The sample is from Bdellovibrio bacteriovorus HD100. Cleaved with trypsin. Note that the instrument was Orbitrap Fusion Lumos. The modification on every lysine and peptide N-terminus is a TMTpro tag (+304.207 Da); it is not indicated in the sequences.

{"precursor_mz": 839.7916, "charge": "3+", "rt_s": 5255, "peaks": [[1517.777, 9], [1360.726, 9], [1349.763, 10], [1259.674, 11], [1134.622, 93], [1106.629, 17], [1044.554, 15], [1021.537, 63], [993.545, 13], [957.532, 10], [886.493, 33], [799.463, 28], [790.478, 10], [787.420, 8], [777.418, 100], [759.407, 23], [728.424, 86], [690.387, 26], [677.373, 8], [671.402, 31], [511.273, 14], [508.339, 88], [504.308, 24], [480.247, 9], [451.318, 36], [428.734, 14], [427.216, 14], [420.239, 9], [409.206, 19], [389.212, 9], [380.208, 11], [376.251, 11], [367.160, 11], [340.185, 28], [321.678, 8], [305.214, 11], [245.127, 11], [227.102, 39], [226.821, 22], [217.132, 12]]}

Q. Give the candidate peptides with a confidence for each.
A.
1) AQWSPFLPELSASAGYGK (0.99)

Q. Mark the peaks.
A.
451.318: y1+
508.339: y2+
671.402: y3+
728.424: y4+
799.463: y5+
886.493: y6+
957.532: y7+
1044.554: y8+
376.251: b1+
504.308: b2+
690.387: b3+
777.418: b4+
1021.537: b6+
1134.622: b7+
1360.726: b9+
759.407: b4-H2O+
993.545: a6+
1106.629: a7+
217.132: PF-CO internal
227.102: PE internal
245.127: PF internal
340.185: LPE internal
427.216: PELS internal
305.214: tag ion